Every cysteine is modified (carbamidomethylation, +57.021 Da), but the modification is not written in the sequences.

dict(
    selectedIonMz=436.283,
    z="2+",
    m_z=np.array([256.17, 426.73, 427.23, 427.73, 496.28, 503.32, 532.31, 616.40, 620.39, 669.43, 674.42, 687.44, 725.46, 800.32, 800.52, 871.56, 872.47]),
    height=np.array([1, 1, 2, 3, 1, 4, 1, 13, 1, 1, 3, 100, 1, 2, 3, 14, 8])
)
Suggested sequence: AIALK[hydroxyisobutyryl]AAK
ID confidence: 70%
Other possibilities: AIAIK[hydroxyisobutyryl]AAK - 15%
Annotated peaks, assuming the first: 503.32 y4, 616.40 y5, 687.44 y6, 800.52 y7, 256.17 b3, 725.46 b7, 871.56 precursor

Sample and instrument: The sample is from Mus musculus. Experimental condition: material: kidney. The peptides result from digestion with trypsin. MS instrument: timsTOF Pro. Multiply charged fragments may be listed at their singly charged m/z, since the data were charge-deconvoluted.